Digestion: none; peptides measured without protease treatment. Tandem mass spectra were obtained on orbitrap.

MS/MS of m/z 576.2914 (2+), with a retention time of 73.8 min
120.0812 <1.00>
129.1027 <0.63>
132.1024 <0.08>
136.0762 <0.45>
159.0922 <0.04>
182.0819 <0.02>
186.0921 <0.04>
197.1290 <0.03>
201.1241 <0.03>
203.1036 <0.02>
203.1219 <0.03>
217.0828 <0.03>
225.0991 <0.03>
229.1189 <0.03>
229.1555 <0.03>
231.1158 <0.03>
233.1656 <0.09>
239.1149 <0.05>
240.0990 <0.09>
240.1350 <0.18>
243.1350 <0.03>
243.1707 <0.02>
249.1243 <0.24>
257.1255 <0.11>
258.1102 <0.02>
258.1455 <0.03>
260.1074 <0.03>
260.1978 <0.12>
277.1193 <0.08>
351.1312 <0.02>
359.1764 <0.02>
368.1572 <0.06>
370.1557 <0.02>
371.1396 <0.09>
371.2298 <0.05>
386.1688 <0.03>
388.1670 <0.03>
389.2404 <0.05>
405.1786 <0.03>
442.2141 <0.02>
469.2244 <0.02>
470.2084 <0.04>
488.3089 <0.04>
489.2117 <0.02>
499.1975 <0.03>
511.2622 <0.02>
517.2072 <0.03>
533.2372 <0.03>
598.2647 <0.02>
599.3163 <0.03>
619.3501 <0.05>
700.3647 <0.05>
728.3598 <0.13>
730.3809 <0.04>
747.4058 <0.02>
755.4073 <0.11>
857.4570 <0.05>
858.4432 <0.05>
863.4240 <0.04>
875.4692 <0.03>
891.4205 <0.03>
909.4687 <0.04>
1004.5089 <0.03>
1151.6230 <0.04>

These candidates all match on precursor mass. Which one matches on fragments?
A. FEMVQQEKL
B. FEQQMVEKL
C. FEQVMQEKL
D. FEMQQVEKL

Final answer: B, FEQQMVEKL.

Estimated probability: 99%
Assignments:
| m/z | ion |
|---|---|
| 120.0812 | immonium F |
| 132.1024 | y1 |
| 201.1241 | internal VE-CO |
| 203.1219 | internal MV-CO |
| 229.1189 | internal VE |
| 231.1158 | internal MV |
| 240.0990 | internal EQ-H2O |
| 240.1350 | internal EK-H2O |
| 243.1707 | y2-NH3 |
| 249.1243 | a2 |
| 257.1255 | internal QQ |
| 258.1102 | internal EQ |
| 258.1455 | internal EK |
| 260.1074 | internal QM |
| 260.1978 | y2 |
| 277.1193 | b2 |
| 359.1764 | internal QMV |
| 368.1572 | internal EQQ-H2O |
| 371.2298 | y3-H2O |
| 386.1688 | internal EQQ |
| 388.1670 | internal QQM |
| 389.2404 | y3 |
| 405.1786 | b3 |
| 488.3089 | y4 |
| 517.2072 | internal EQQM |
| 533.2372 | b4 |
| 619.3501 | y5 |
| 730.3809 | y6-NH3 |
| 747.4058 | y6 |
| 857.4570 | y7-H2O |
| 858.4432 | y7-NH3 |
| 875.4692 | y7 |
| 1004.5089 | y8 |